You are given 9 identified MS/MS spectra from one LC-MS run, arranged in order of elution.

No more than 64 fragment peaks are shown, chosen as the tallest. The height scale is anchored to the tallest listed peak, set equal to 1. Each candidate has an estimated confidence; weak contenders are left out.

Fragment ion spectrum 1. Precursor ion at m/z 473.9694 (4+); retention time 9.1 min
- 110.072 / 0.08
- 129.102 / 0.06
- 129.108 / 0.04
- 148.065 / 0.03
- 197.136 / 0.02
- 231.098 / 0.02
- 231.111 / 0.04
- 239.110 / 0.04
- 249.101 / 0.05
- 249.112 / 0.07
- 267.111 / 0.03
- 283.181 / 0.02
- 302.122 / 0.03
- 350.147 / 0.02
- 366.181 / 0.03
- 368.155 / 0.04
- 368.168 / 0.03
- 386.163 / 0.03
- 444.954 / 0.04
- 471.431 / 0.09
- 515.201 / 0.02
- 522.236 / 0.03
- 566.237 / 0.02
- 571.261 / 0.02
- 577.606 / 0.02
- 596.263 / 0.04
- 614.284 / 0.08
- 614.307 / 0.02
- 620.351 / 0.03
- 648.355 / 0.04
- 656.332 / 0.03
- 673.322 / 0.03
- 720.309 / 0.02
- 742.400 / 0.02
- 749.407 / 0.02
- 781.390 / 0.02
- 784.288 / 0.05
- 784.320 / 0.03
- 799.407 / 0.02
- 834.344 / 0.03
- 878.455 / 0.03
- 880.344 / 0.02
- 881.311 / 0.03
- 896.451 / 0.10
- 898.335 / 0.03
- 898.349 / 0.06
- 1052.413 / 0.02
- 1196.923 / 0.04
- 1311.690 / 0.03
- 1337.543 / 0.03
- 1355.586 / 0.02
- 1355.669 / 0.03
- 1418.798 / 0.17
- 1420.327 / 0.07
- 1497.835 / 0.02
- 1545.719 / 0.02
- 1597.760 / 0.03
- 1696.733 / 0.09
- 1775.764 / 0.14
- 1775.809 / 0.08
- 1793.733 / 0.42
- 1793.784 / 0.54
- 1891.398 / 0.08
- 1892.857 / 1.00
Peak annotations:
1892.857  precursor
1793.784  y16
1775.764  y16-H2O
896.451  y8
1696.733  y15
614.284  y5
110.072  Imm-H
249.112  y2
249.101  y4-H2O²⁺
368.155  y3-H2O
596.263  y5-H2O
386.163  y3
366.181  VEH internal
515.201  y4
799.407  y7
231.098  y2-H2O
781.390  y7-H2O
1355.586  y12
566.237  y15³⁺
Proposed peptides: {"VPGM(+15.99)HTEDNPGKVEHTE": "95%"}
Source protein: Interferon gamma receptor 1 (IFNGR1, P15260)

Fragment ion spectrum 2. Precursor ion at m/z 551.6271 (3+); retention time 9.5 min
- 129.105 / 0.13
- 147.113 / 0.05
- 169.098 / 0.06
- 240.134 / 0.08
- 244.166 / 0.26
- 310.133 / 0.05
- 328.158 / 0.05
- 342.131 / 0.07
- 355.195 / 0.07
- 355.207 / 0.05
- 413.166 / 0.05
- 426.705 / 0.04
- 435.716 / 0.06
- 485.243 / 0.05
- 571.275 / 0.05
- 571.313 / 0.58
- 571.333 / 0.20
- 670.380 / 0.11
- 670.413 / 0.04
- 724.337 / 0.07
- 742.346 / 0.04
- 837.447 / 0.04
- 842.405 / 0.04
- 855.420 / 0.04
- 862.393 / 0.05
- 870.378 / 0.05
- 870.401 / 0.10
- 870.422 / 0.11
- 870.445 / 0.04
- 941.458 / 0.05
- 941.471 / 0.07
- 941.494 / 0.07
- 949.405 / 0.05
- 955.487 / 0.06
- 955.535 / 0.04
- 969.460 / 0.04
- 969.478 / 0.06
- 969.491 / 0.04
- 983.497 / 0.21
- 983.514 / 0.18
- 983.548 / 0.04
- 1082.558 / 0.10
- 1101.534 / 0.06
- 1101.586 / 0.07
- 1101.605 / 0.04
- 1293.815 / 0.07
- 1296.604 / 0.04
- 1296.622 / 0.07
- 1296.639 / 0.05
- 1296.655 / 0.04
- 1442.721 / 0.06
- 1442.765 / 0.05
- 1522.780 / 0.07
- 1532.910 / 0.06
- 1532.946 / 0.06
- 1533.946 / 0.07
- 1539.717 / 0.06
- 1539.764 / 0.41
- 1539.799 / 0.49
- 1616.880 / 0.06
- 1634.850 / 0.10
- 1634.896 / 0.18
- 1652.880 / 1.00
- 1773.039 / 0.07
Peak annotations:
571.313  y5
1539.764  y15
244.166  y2
983.497  b10
670.380  y6
1082.558  b11
240.134  b4-NH3²⁺
1522.780  y15-NH3
355.195  y3-H2O
1442.721  y14
147.113  y1
855.420  b9
1296.655  y13-NH3
Proposed peptides: {"IPERAGSGSQVPTEPK": "90%"}
Source protein: Syndecan-4 (SDC4, P31431)

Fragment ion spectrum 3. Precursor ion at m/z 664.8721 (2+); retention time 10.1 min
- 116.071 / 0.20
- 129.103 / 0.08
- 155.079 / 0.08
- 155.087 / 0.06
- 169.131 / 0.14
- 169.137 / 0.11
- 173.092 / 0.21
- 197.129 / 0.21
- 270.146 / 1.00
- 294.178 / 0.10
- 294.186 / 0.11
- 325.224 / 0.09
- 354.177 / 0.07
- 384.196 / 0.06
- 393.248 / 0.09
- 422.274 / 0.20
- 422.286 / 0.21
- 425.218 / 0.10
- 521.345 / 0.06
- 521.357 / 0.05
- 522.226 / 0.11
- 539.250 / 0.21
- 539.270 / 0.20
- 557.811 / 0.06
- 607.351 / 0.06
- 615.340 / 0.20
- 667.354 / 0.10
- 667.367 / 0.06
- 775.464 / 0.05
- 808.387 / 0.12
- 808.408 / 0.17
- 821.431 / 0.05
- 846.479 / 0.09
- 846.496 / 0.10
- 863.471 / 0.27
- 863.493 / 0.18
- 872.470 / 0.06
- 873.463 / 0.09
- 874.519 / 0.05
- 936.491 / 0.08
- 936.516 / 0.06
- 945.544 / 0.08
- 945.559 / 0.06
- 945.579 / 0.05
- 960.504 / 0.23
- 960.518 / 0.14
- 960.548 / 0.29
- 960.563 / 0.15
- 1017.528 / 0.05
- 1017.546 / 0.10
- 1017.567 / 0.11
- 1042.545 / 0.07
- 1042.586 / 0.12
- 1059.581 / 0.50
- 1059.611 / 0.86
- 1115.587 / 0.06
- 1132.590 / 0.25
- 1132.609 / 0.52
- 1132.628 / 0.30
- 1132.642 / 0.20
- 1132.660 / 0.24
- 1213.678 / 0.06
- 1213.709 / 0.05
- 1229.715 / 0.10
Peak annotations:
270.146  y3
1132.609  y13
1059.581  b12
197.129  b2
173.092  y2
615.340  y14²⁺
116.071  y1
422.274  PPVK internal
169.131  a2
1042.586  b12-NH3
808.387  y10
294.178  b3
425.218  PGAGAA internal
325.224  PVK internal
393.248  b4
936.491  y11
354.177  AANP internal
521.345  b5
945.559  b11
1213.678  b14
1115.587  y13-NH3
874.519  b10
Proposed peptides: {"VPPVKPGAGAANPGP": "99%"}
Source protein: Disintegrin and metalloproteinase domain-containing protein 8 (ADAM8, P78325)

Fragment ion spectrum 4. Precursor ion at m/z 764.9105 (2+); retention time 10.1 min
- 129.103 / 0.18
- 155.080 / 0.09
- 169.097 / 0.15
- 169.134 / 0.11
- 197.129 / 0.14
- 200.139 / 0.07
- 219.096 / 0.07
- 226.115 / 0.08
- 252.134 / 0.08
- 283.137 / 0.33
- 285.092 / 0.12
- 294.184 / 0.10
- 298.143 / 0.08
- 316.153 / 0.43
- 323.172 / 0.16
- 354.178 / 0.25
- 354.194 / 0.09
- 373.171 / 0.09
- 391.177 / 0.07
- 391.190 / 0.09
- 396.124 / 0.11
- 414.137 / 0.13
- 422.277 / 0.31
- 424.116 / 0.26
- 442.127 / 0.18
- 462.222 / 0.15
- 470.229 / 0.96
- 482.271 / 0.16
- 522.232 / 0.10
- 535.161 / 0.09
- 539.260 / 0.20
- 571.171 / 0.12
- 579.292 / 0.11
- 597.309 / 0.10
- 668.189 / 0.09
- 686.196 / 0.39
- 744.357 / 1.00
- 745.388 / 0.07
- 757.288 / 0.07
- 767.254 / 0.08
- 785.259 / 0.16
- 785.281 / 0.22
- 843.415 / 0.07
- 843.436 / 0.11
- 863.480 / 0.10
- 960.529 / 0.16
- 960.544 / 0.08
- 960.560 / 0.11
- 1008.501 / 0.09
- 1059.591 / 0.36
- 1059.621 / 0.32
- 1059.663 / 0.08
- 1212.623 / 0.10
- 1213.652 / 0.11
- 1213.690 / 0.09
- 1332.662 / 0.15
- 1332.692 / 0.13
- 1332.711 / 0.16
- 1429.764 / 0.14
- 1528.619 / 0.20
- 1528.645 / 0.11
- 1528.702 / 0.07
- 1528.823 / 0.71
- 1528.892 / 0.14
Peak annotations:
470.229  y5
1528.823  precursor
316.153  y3
1059.591  b12
422.277  PPVK internal
354.178  AANP internal
323.172  PGPA internal
197.129  b2
1429.764  y16
1332.692  y15
1213.652  b14
169.134  a2
294.184  b3
373.171  y4
252.134  PGP internal
298.143  y3-H2O
219.096  y2
Proposed peptides: {"VPPVKPGAGAANPGPAE": "90%"}
Source protein: Disintegrin and metalloproteinase domain-containing protein 8 (ADAM8, P78325)

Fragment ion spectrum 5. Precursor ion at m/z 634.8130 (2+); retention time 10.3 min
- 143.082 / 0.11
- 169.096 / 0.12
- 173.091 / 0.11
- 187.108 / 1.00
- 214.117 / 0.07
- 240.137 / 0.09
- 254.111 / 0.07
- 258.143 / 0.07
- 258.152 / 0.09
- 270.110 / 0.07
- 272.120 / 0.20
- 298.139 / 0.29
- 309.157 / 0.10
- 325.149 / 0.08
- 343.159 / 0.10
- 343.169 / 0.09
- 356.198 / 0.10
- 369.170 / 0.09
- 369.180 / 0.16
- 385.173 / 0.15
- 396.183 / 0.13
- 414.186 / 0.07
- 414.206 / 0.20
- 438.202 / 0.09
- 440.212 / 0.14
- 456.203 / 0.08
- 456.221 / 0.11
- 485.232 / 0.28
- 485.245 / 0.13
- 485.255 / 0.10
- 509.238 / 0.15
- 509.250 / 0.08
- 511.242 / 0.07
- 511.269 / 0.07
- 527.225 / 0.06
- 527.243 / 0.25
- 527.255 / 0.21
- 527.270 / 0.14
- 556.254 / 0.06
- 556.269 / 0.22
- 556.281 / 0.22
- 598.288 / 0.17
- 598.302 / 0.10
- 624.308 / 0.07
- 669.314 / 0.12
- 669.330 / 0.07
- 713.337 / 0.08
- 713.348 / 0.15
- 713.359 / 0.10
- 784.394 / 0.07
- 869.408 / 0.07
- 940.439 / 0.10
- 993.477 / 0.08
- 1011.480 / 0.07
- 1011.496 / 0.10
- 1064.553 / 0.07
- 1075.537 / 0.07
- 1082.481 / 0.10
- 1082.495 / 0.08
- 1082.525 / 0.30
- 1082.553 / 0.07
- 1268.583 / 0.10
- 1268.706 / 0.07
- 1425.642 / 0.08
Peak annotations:
187.108  y2
1082.525  b13
298.139  PAE internal
485.232  b6
527.243  y6-H2O
556.269  b7
414.206  b5
272.120  b3
598.288  y7-H2O
369.180  APAE internal
385.173  PAES internal
713.348  y8
396.183  b5-H2O
169.096  y2-H2O
143.082  b2
343.159  b4
940.439  b11
240.137  y3-H2O
993.477  b12-H2O
325.149  b4-H2O
1011.480  b12
258.143  y3
214.117  AAA internal
784.394  y9
254.111  b3-H2O
Proposed peptides: {"AAEAAAAPAESAAPA": "99%"}
Source protein: Brain acid soluble protein 1 (BASP1, P80723)

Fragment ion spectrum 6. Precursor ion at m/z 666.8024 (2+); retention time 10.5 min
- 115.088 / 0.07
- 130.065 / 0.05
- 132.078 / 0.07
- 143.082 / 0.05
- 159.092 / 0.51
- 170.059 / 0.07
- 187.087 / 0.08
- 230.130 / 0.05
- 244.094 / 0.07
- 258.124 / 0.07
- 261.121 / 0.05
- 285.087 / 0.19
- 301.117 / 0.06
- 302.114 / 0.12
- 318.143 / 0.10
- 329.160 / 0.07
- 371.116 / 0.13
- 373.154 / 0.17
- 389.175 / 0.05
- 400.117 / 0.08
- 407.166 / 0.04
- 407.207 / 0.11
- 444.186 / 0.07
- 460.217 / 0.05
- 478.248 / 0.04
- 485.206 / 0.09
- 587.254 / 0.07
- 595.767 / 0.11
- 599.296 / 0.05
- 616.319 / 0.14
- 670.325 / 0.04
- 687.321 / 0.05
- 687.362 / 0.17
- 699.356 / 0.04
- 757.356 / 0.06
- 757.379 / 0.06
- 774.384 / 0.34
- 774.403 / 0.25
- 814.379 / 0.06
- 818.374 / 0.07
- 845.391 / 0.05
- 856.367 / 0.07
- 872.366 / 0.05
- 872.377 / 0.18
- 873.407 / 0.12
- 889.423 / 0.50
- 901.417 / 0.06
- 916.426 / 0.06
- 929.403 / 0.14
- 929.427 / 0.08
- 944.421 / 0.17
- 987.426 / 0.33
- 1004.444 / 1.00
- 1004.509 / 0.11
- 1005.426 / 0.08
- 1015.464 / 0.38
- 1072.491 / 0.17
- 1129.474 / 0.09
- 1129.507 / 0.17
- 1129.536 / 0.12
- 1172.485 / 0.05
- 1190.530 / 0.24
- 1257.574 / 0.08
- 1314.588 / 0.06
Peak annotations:
1004.444  y11
159.092  Imm-W
889.423  y10
1015.464  b10
774.384  y9
987.426  y11-NH3
1190.530  y12
872.377  y10-NH3
1072.491  b11
1129.507  b12
373.154  AWD internal
687.362  y8
944.421  b9
616.319  y7
302.114  WD internal
595.767  y12²⁺
318.143  y4
1257.574  b13
587.254  y12-NH3²⁺
115.088  a2
856.367  b8-NH3
444.186  b4
258.124  AW internal
329.160  b3
244.094  y3-NH3
301.117  y4-NH3
757.356  y9-NH3
916.426  a9
389.175  y5
599.296  y7-NH3
460.217  y6
1172.485  y12-H2O
261.121  y3
143.082  b2
230.130  AW-CO internal
670.325  y8-NH3
Proposed peptides: {"AAWDDSARAAGGQG": "99%"}
Source protein: Protein tyrosine phosphatase receptor type C-associated protein (PTPRCAP, Q14761)

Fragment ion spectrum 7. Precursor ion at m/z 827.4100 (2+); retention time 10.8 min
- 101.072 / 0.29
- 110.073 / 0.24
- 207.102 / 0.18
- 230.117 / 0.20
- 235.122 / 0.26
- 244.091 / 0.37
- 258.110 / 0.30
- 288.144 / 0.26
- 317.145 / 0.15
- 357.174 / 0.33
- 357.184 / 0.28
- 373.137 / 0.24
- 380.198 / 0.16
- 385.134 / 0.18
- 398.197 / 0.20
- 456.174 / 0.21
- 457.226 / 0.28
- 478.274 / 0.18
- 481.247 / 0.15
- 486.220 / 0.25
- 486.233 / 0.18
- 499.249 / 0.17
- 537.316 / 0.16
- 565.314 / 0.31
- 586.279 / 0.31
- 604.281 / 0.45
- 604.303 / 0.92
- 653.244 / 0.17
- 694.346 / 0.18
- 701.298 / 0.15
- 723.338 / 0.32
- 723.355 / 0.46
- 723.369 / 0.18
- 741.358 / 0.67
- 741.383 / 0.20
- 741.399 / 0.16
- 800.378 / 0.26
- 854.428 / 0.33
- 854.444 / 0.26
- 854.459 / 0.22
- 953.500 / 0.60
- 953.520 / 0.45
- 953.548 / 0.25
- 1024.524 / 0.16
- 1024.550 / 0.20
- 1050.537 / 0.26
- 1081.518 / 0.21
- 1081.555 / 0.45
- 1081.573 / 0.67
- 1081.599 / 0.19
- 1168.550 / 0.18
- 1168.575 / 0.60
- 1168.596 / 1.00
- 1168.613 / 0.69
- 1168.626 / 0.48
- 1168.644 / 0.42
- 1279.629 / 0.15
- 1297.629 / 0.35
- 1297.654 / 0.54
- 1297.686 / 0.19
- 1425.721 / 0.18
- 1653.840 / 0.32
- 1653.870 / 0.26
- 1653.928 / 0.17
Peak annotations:
1168.596  y12
604.303  y6
741.358  y7
953.500  y9
1081.555  y11
1297.629  y13
357.174  b3
723.338  y7-H2O
586.279  y6-H2O
101.072  Imm-Q
800.378  b8
854.444  y8
1050.537  b10
486.220  b4
110.073  Imm-H
373.137  DQE internal
1024.550  y10
1425.721  y14
499.249  PATQT internal
317.145  y3-H2O
1279.629  y13-H2O
701.298  b7
Proposed peptides: {"LDQESGAVIHPATQTS": "99%"}
Source protein: Tumor necrosis factor receptor superfamily member 19 (TNFRSF19, Q9NS68)

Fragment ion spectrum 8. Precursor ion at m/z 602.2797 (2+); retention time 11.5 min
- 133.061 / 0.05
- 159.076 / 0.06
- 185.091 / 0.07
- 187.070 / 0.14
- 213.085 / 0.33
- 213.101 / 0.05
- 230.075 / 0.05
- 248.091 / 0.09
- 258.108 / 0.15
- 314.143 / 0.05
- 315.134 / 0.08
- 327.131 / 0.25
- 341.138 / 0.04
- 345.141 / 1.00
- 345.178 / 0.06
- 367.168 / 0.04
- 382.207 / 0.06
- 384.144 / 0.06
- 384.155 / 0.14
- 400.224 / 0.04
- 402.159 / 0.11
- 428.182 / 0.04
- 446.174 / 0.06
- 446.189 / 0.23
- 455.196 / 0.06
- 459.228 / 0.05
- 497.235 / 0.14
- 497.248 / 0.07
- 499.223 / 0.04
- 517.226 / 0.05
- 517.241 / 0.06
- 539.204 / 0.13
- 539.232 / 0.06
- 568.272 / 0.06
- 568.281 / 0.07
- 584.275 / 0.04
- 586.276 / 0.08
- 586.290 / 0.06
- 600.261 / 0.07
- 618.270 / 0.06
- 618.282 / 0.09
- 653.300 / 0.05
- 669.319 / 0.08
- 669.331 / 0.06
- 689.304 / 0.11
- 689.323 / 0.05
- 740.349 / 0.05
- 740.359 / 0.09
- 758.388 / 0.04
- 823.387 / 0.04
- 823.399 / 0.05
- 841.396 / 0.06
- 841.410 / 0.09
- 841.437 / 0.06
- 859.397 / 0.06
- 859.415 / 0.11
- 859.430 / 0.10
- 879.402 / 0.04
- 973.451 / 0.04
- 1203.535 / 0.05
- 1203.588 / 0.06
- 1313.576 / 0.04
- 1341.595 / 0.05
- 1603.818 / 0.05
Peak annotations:
345.141  y4
327.131  y4-H2O
446.189  y5
258.108  b3
497.235  b6-H2O
187.070  b2
384.155  b5-H2O
402.159  b5
859.415  b10
689.304  y8
740.359  b9-H2O
841.410  b10-H2O
248.091  y3
315.134  b4
669.319  b8-H2O
600.261  y7-H2O
586.290  b7
618.270  y7
159.076  a2
345.178  ATAT internal
568.272  b7-H2O
133.061  y2
230.075  y3-H2O
517.226  y6
499.223  y6-H2O
428.182  y5-H2O
Proposed peptides: {"DAAGSIATATPDGG": "99%"}
Source protein: N-acetyl-D-glucosamine kinase (NAGK, Q9UJ70)

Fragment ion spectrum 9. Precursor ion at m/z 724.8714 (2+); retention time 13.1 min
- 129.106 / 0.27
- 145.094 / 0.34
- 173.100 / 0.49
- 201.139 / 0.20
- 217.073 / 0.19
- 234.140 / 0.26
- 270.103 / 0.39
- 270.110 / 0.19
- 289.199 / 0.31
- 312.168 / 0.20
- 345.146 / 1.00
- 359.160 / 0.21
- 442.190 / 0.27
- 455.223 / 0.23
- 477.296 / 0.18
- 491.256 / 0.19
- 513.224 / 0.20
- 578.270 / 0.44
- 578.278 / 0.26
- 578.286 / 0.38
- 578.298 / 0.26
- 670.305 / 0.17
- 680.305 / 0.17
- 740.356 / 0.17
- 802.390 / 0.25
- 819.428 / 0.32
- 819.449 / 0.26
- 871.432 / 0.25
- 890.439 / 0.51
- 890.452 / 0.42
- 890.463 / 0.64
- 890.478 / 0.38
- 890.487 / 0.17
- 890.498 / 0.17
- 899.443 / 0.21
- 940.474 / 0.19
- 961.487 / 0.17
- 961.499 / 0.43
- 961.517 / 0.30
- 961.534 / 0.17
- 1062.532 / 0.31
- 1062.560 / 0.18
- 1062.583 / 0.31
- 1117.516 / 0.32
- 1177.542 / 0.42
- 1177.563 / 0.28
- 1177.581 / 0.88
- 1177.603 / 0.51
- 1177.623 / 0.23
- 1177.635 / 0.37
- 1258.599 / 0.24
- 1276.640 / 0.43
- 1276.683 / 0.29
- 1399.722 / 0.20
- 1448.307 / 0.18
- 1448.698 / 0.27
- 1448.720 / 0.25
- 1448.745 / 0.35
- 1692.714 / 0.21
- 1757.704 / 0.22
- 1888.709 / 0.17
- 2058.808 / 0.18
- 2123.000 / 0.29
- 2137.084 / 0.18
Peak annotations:
890.463  y8
961.499  y9
1276.640  y12
819.428  y7
1062.532  y10
1177.563  y11
578.278  y5
1448.720  precursor
802.390  y7-NH3
940.474  b10-H2O
740.356  b8-H2O
Proposed peptides: {"TAVDTAAQISEQKS": "90%"}
Source protein: HLA class I histocompatibility antigen, alpha chain E (HLA-E, P13747)

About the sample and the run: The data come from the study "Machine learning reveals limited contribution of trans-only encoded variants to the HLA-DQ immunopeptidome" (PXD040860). The analysed material came from Homo sapiens. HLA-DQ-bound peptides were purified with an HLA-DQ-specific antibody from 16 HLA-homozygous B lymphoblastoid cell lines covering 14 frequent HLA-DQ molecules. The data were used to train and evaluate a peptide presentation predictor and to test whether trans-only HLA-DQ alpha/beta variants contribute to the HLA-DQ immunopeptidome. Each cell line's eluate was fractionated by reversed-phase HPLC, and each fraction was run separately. Experimental condition: run type: fraction series; strain: IHW09090; material: HLA-homozygous B lymphoblastoid cells; medium: RPMI with 15% fetal bovine serum and sodium pyruvate; extract: HLA-DQ-bound peptides (SPVL3 antibody affinity eluate); fraction: RP-HPLC fraction 16. The analysis was done without digesting the sample with a protease. The mass spectrometer used for acquisition was TripleTOF 5600.